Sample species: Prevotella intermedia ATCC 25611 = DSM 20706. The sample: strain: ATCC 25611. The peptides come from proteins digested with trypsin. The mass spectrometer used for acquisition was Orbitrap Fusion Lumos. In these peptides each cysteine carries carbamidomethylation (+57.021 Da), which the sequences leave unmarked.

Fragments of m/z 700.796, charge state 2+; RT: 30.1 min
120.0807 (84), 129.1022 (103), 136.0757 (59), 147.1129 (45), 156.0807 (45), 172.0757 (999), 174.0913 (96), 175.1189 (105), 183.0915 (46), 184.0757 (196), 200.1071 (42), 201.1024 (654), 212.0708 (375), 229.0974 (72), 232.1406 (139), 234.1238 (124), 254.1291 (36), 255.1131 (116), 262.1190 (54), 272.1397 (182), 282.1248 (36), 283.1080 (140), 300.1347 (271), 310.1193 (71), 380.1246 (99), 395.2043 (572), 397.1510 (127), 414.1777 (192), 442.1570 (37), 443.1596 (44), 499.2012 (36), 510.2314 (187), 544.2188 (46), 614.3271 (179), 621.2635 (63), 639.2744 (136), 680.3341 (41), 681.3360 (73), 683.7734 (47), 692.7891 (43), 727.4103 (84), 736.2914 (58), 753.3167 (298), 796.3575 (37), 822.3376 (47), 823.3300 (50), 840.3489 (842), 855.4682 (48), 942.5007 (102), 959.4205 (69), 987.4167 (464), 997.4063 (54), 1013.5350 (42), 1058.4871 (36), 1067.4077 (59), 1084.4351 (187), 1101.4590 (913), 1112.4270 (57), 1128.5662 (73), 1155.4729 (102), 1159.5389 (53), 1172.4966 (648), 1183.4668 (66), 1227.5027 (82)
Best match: unassigned